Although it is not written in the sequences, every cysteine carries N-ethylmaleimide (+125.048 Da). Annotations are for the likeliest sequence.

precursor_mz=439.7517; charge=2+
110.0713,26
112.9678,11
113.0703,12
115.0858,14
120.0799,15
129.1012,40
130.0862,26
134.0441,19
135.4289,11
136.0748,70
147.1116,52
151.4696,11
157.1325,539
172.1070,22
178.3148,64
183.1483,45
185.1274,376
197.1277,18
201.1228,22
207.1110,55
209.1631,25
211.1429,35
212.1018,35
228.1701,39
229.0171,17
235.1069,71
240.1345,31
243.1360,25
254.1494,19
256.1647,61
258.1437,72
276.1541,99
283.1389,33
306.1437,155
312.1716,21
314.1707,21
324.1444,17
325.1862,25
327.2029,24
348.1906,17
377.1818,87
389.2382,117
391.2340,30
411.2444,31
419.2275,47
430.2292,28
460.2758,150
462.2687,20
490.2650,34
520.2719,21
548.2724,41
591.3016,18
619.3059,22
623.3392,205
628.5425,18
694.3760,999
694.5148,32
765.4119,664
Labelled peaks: 129.1012 y1-H2O, 130.0862 y1-NH3, 136.0748 immonium Y, 147.1116 y1, 157.1325 a2, 185.1274 b2, 207.1110 int. AY-CO, 228.1701 a3, 235.1069 int. AY, 256.1647 b3, 258.1437 y2-H2O, 276.1541 y2, 306.1437 int. AAY, 312.1716 y5 2+, 314.1707 int. ALE, 348.1906 int. YAL, 377.1818 int. AAYA, 389.2382 y3, 391.2340 a4, 419.2275 b4, 460.2758 y4, 462.2687 a5, 490.2650 b5, 623.3392 y5, 694.3760 y6, 765.4119 y7
Candidate peptides:
1. LAAYALEK | 0.99
Mods: none | Calculated monoisotopic mass: 877.4909 Da | Precursor error: -2.4 ppm | Bonds covered: 7 of 7 | Neutral mass: 877.489 Da | Order not fixed by the main ion series: none

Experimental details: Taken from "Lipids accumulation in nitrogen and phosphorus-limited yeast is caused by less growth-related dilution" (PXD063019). The study's record names Yarrowia lipolytica and Rhodotorula toruloides. Sample conditions: strain: IFO0880; material: cells; method: label-free data-dependent acquisition, Orbitrap Fusion Lumos. Digestion was done with trypsin. Fragmentation: HCD.